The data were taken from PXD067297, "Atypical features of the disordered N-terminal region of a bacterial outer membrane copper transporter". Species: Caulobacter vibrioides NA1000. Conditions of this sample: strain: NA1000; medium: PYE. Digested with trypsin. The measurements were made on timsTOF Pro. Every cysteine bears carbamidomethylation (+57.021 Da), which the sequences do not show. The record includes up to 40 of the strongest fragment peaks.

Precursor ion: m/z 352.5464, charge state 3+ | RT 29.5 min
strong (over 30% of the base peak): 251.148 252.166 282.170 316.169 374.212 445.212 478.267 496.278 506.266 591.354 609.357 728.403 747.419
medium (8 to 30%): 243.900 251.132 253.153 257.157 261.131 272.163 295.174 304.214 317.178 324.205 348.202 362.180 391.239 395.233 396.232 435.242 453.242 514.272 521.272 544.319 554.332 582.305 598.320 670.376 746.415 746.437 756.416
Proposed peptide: VIPHLTTFK
Confidence: high
Mods: none | Theoretical neutral mass: 1054.6175 Da | Bonds covered: 4 of 8 | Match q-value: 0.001 | Protein: Cytochrome b (CCNA_00506, A0A0H3C607) | Position in protein: 364-372 | Precursor neutral mass: 1054.617 Da | Stretches of unproven order: V1-P3, T7-K9
Ions assigned: internal IPH at 348.202, y3+ at 395.233, y4-H2O+ at 478.267, y4+ at 496.278, y5-H2O+ at 591.354, y5+ at 609.357, y6-H2O+ at 728.403, y6+ at 746.415